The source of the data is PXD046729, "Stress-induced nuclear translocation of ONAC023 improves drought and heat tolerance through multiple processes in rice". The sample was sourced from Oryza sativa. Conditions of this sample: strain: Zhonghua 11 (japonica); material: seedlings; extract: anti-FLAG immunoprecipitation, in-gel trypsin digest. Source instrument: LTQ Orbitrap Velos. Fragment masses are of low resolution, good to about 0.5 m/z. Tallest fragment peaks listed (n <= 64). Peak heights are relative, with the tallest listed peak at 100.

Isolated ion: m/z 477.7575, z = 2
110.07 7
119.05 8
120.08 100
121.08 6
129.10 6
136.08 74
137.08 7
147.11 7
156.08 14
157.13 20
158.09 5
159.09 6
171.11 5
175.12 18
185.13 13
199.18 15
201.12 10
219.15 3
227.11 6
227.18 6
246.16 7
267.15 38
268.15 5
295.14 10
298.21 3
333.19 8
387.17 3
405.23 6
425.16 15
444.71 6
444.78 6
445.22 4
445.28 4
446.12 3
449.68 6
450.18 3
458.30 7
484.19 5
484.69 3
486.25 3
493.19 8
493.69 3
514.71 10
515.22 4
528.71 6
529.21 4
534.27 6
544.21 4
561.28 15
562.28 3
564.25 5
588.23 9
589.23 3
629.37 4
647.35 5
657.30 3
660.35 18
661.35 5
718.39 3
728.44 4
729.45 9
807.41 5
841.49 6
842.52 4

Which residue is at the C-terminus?
Lysine, i.e. K.

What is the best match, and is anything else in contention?
1. ILS[Phospho]FAPVK 99%

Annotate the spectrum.
* 147.11 = y1
* 246.16 = y2
* 561.28 = y5
* 728.44 = y6
* 841.49 = y7
* 227.18 = b2
* 129.10 = y1-H2O
* 199.18 = a2
* 120.08 = Imm-F
* 562.28 = y5+i
* 842.52 = y7+i

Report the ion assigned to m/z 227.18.
m/z 227.18, ion b2, the first 2 residues (IL), charge 1+.

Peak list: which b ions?
b2.

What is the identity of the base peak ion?
The ion observed at m/z 120.08 is Imm-F. It represents the immonium ion of phenylalanine.